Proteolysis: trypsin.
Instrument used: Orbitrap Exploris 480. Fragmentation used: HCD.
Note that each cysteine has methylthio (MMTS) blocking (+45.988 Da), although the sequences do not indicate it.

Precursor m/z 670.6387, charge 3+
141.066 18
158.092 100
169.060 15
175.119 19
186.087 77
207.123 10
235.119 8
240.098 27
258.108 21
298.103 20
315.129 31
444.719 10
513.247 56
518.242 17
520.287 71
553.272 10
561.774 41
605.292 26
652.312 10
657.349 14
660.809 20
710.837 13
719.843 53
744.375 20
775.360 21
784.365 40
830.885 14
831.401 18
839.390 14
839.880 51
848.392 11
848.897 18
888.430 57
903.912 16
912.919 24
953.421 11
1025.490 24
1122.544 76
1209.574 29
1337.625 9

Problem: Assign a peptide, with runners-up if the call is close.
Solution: NAEQETQSPHGSSHPFTR (prob. 99%)

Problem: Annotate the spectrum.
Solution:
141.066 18 ?
158.092 100 a2
169.060 15 b2-17
175.119 19 y1
186.087 77 b2
207.123 10 int(PH-28)
235.119 8 int(PH)
240.098 27 int(EQ-18)
258.108 21 int(EQ)
298.103 20 b3-17
315.129 31 b3
444.719 10 y8^2
513.247 56 y9^2
518.242 17 ?
520.287 71 y4
553.272 10 ?
561.774 41 y10^2
605.292 26 y11^2
652.312 10 ?
657.349 14 y5
660.809 20 y12-17^2
710.837 13 y13-18^2
719.843 53 y13^2
744.375 20 y6
775.360 21 y14-18^2
784.365 40 y14^2
830.885 14 ?
831.401 18 ?
839.390 14 y15-18^2
839.880 51 y15-17^2
848.392 11 y15^2
848.897 18 y15^2 13C
888.430 57 y8
903.912 16 y16-18^2
912.919 24 y16^2
953.421 11 ?
1025.490 24 y9
1122.544 76 y10
1209.574 29 y11
1337.625 9 y12

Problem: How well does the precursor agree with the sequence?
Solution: theoretical_mz=670.6402; error=-2.2 ppm.

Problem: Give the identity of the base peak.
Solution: The signal at m/z 158.092 is annotated a2: the first 2 residues (NA), charge 1+, minus CO.

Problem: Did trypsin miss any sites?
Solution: No site was missed.

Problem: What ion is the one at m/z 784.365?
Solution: m/z 784.365 is y14^2: the last 14 residues (ETQSPHGSSHPFTR), charge 2+.